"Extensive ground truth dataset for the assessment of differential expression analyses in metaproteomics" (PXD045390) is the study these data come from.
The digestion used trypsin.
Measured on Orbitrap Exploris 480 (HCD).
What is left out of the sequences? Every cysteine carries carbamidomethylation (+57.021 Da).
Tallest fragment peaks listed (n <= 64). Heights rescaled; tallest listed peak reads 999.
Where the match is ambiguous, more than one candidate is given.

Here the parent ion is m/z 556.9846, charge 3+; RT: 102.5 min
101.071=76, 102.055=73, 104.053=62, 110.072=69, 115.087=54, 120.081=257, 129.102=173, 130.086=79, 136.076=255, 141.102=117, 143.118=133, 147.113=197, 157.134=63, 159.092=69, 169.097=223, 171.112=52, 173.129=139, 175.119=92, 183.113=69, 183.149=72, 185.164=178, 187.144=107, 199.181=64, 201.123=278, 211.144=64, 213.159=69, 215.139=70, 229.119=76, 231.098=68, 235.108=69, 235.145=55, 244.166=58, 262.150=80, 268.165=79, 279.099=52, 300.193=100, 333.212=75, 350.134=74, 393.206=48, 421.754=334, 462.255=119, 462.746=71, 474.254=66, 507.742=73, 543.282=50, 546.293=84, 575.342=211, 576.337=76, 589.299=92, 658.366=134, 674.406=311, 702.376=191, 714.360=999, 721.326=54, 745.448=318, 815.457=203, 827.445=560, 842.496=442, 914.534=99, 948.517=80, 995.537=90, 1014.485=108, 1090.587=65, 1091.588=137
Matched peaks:
y1 147.113
y3 333.212
y4 462.255
y5 575.342
y6 674.406
y7 745.448
y8 842.496
y8²⁺ 421.754
b2 215.139
b6 714.360
b7 827.445
b8²⁺ 462.746
b9 995.537
y1-H2O 129.102
y1-NH3 130.086
a2 187.144
internal-PA-CO 141.102
internal-AV-CO 143.118
internal-PA 169.097
internal-AV 171.112
internal-LP-CO 183.149
internal-VI-CO 185.164
internal-DL-CO 201.123
internal-LP 211.144
internal-VI 213.159
internal-DL 229.119
internal-PAV 268.165
E immonium 102.055
M immonium 104.053
Potential peptides:
1. TIRPMDLPAVIESVK 99%
Modifications: none; Elemental formula: C74H129N19O22S; Precursor mass error: +2.4 ppm; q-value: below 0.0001